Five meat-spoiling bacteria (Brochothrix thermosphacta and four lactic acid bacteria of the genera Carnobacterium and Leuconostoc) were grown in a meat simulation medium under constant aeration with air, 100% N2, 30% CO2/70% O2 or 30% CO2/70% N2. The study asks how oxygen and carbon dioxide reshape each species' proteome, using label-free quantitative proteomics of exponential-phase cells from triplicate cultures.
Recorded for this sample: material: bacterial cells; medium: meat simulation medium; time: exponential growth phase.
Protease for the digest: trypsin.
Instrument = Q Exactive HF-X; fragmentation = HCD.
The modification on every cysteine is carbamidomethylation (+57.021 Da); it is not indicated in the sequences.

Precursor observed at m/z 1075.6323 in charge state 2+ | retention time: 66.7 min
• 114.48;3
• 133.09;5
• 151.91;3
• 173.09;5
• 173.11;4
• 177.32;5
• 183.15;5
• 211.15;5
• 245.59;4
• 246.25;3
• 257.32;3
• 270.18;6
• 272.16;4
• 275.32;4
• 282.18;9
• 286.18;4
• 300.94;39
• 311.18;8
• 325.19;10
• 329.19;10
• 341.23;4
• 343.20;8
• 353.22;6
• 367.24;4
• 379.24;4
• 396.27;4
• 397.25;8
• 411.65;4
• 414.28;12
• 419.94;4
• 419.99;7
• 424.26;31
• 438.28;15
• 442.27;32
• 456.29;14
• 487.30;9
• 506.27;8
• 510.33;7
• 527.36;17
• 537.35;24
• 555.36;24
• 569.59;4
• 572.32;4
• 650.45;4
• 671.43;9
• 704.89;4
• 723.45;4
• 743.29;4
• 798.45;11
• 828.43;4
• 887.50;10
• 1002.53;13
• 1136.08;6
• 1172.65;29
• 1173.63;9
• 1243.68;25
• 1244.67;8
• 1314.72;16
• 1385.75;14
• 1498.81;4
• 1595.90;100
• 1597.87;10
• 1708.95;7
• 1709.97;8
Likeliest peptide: TAVGLLPIAAAGIDTDAILAGAR 0.99
Formula: C95H164N26O30
Precursor mass error: +18.3 ppm
Explained intensity: 64%
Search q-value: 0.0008
From protein: Glucose-6-phosphate isomerase (pgi, A0A1D2LA04)
Residues: 212-234
Taxon: Brochothrix thermosphacta
What each peak is: 487.30 y5, 671.43 y7, 887.50 y9, 1002.53 y10, 1172.65 y12, 1243.68 y13, 1314.72 y14, 1385.75 y15, 1498.81 y16, 1595.90 y17, 798.45 y17++, 1708.95 y18, 173.09 b2, 272.16 b3, 329.19 b4, 442.27 b5, 555.36 b6, 311.18 b4-H2O, 424.26 b5-H2O, 537.35 b6-H2O, 414.28 a5, 527.36 a6, 183.15 internal LP-CO, 211.15 internal LP, 270.18 internal VGL, 282.18 internal PIA, 353.22 internal PIAA